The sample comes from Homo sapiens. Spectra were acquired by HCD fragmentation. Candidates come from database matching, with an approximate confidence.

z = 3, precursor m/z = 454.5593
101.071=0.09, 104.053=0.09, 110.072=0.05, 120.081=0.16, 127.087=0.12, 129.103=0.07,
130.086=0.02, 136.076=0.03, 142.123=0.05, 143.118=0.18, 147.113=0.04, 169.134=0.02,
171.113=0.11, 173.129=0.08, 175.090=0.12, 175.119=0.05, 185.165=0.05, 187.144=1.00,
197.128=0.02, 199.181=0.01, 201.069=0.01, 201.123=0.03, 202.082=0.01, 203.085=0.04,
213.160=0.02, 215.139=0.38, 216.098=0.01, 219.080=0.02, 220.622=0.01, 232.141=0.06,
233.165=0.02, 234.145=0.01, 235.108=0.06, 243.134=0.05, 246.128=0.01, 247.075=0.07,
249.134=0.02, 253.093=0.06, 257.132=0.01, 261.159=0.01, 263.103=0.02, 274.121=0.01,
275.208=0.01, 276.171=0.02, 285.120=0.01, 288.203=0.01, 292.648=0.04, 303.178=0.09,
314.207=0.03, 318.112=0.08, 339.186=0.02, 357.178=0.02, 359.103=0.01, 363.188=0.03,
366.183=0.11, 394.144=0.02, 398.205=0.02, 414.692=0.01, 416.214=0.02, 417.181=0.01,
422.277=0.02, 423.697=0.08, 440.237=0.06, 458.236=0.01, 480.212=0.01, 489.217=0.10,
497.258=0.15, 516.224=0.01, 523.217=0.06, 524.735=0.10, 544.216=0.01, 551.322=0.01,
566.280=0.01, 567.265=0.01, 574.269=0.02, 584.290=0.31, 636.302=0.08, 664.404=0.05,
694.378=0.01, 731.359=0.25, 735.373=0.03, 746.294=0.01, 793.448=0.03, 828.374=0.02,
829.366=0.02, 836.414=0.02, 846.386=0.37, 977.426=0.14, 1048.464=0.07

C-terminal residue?
Arginine, i.e. R.

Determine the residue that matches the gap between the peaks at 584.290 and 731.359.
The interval measures 147.069 and matches phenylalanine (F), residue mass 147.068.

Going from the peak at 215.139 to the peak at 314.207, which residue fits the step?
Spacing 99.068 -> valine (V), residue mass 99.068.

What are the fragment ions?
104.05 imm M
110.07 imm H
120.08 imm F
143.12 internal VA-CO
171.11 internal VA
175.09 internal AM-CO
175.12 y1
185.17 internal LV-CO
187.14 a2
197.13 b2-H2O
203.09 internal AM
213.16 internal LV
215.14 b2
219.08 internal MD-CO
220.62 y4 2+
232.14 y2
235.11 internal FS
247.08 internal MD
249.13 y5 2+
263.10 internal DF
292.65 y6 2+
303.18 y3
314.21 b3
318.11 internal AMD
357.18 y7-H2O 2+
366.18 y7 2+
394.14 internal MDF
414.69 y8-H2O 2+
417.18 internal VAMD
423.70 y8 2+
440.24 y4
480.21 y9-H2O 2+
489.22 y9 2+
497.26 y5
516.22 y10-NH3 2+
524.74 y10 2+
566.28 y6-H2O
567.27 y6-NH3
574.27 y11 2+
584.29 y6
731.36 y7
828.37 y8-H2O
829.37 y8-NH3
846.39 y8
977.43 y9
1048.46 y10

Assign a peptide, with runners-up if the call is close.
- TLVAMDFSGHAGR (very high)